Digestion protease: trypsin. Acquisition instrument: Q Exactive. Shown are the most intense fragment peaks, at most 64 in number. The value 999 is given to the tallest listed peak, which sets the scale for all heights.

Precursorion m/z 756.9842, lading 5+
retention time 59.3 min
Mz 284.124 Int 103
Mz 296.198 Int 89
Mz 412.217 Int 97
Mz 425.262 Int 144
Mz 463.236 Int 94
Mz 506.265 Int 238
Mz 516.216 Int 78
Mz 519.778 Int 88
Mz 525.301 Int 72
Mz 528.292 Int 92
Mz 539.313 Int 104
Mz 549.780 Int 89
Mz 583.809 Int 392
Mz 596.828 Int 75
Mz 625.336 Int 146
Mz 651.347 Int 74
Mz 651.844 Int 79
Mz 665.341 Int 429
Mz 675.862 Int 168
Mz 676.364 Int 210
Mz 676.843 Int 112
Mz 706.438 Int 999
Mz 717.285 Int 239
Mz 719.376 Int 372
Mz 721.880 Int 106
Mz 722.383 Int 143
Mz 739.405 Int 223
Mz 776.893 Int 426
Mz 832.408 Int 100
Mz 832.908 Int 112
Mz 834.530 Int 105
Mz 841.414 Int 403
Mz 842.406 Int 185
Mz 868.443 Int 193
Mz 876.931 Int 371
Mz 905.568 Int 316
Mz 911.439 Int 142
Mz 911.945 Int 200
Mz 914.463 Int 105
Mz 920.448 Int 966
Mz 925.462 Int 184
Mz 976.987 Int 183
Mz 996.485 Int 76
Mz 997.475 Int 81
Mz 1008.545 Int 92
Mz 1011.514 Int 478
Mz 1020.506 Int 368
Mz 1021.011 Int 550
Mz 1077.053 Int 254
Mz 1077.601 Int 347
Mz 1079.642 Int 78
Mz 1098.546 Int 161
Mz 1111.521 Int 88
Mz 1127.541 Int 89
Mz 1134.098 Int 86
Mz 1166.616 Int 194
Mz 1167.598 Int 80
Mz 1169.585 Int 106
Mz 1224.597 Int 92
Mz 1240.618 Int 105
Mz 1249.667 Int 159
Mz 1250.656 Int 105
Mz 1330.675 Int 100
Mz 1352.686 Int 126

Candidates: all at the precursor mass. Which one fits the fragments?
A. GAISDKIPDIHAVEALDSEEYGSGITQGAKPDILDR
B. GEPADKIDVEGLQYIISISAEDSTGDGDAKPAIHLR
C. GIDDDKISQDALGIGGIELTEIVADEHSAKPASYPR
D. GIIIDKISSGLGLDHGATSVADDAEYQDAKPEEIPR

B, which is GEPADKIDVEGLQYIISISAEDSTGDGDAKPAIHLR. Looking at matched b and y ions, we get 1 for A, 24 for B, 0 for C and 0 for D.

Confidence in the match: 99%
Ion assignments:
425.262  y3 +HLR
706.438  y6 +PAI
834.530  y7 +K
905.568  y8 +A
539.313  y10 2+ +GD
596.828  y11 2+ +D
1249.667  y12 +G
625.336  y12 2+
675.862  y13 2+ +T
719.376  y14 2+ +S
776.893  y15 2+ +D
841.414  y16 2+ +E
876.931  y17 2+ +A
920.448  y18 2+ +S
976.987  y19 2+ +I
1020.506  y20 2+ +S
1077.053  y21 2+ +I
284.124  b3 +GEP
925.462  b9
463.236  b9 2+
1111.521  b11 +EG
1224.597  b12 +L
1352.686  b13 +Q
676.843  b13 2+
832.408  y16-H2O 2+
832.908  y16-NH3 2+
911.439  y18-H2O 2+
911.945  y18-NH3 2+
412.217  int PADK
525.301  int PADKI
676.364  y13 2+ M+1
1021.011  y20 2+ M+1